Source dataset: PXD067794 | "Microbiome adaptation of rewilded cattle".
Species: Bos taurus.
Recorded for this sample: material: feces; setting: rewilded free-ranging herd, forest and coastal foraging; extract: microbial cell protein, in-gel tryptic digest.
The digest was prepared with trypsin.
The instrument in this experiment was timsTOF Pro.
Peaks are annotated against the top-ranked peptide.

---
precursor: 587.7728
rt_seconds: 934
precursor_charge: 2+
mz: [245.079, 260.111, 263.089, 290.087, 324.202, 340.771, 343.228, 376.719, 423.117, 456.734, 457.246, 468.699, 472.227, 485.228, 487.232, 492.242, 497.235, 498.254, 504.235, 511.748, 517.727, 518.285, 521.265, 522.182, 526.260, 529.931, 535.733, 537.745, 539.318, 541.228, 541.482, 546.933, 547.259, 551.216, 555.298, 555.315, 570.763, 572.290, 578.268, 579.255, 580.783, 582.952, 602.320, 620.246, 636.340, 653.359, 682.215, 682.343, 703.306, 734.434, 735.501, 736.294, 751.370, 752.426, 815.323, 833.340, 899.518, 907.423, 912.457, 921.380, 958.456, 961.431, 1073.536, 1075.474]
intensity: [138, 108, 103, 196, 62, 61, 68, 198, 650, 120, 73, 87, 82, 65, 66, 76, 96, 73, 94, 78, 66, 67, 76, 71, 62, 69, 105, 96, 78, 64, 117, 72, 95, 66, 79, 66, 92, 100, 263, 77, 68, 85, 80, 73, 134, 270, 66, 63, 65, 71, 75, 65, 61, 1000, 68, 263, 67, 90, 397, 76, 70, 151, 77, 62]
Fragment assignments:
ion	m/z
y2	263.089
y3	423.117
y4	522.182
y6	736.294
y7	833.340
y8	961.431
y9	1075.474
b6	653.359
b7	752.426
b7 2+	376.719
b8	912.457
b8 2+	456.734
b9 2+	521.265
y2-H2O	245.079
y7-H2O	815.323
b3-H2O	324.202
b6-NH3	636.340
b7-H2O	734.434
precursor-NH3 2+	579.255
Best match: VNKPDVVC(cam)ED
Reliability: high, 99%
Modified residues: carbamidomethylation on C8
Theoretical neutral mass: 1173.5336 Da
Precursor error: -2.2 ppm
Explained intensity: 51%
Bond coverage: 8 of 9
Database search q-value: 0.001
Neutral mass: 1173.531 Da